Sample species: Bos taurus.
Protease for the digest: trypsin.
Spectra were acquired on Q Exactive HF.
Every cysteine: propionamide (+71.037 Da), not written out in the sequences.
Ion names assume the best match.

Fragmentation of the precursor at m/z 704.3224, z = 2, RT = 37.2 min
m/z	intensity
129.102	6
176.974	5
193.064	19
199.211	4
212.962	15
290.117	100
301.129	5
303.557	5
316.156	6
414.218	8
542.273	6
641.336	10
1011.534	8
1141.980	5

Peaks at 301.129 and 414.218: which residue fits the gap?
It works out to 113.089, which fits leucine or isoleucine (L/I) (residue mass 113.084).

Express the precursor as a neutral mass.
From (m/z − 1.00728) × 2 we get 1406.630 Da.

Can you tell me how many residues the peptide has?
A total of 11 residues.

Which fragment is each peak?
ion	m/z
y1	193.06
y2	290.12
b2	301.13
b3	414.22
b4	542.27
b5	641.34

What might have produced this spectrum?
YHIQVCTTTPC (prob. 99%)

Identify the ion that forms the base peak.
The ion observed at m/z 290.117 is y2. It represents the last 2 residues (PC), charge 1+.

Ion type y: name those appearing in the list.
y1 and y2.